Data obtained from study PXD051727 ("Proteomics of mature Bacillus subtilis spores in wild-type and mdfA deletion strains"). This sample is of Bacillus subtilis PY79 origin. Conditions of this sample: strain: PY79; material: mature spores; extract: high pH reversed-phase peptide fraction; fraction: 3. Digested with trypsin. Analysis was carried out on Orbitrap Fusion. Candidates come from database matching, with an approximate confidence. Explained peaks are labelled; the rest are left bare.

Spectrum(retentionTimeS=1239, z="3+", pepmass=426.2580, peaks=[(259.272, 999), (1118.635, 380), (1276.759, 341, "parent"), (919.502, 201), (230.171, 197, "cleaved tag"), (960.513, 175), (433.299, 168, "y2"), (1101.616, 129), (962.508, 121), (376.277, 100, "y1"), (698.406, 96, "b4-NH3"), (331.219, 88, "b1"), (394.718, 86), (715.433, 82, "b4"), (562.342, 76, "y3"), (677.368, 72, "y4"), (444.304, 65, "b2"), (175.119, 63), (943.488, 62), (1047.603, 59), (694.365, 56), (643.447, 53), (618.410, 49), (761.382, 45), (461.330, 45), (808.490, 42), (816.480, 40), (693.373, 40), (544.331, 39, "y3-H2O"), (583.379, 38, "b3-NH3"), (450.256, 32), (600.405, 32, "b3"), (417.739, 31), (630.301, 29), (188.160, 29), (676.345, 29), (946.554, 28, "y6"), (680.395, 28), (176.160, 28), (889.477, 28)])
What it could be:
* (tmt)-TLRDEGK(tmt), probability 0.99
Mods: a TMT 6/10/11-plex tag on the N-terminus and a TMT 6/10/11-plex tag on K7; Elemental formula: C49[13C]8H99N13[15N]2O17; Precursor mass error: -2.4 ppm; Explained intensity: 33%; Bonds covered: 6 of 6; Precursor neutral mass: 1275.752 Da